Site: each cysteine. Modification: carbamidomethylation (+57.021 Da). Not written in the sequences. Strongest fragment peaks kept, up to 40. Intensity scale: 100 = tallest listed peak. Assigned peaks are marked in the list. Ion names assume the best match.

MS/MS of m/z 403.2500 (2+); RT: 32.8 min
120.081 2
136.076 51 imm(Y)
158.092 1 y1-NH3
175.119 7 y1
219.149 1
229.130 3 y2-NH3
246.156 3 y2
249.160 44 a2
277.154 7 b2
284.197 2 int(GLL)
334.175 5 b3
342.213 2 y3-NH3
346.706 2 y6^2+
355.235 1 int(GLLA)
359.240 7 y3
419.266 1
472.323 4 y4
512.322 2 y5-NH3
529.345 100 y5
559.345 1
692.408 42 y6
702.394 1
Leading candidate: LYGLLAR (high)
Modified residues: none
Chemical formula: C38H64N10O9
Precursor mass error: -0.4 ppm
Intensity explained: 97%
Bond coverage: 6 of 6
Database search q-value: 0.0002
Observed mass: 804.485 Da
Residues the ladder does not order: none

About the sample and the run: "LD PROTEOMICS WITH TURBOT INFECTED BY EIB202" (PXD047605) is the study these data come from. Species of origin: Scophthalmus maximus. Sample details: material: liver lipid droplets; time: 48 hours post-injection; treatment: PBS injection (control). Digestion was done with trypsin. Spectra were recorded on Q Exactive HF using HCD fragmentation.